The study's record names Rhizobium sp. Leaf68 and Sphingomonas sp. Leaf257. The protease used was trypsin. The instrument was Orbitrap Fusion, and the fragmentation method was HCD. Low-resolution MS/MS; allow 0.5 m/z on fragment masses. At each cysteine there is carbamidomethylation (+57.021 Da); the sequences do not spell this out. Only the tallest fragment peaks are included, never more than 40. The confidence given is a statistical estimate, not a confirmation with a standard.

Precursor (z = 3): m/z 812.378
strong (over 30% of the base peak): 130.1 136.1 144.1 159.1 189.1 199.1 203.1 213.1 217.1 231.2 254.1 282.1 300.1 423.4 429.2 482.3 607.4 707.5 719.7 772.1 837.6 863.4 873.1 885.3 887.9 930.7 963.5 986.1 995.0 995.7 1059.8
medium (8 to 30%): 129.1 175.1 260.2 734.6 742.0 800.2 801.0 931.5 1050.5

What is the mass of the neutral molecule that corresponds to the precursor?
Result 2434.112 Da; calc: (m/z − 1.00728) × 3.

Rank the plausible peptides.
DTTEEDAMELEASKYDLAYIK
Match confidence: 99%

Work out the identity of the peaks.
129.1 is y1-H2O, 136.1 is Imm-Y, 189.1 is a2, 199.1 is b2-H2O, 217.1 is b2, 260.2 is y2, 423.4 is y3, 607.4 is y5, 707.5 is y12^2, 734.6 is y19-H2O^3, 772.1 is y13^2, 837.6 is y14^2, 873.1 is y15^2, 885.3 is y7, 930.7 is y16^2, 995.0 is y17^2, 1050.5 is y18-H2O^2, 1059.8 is y18^2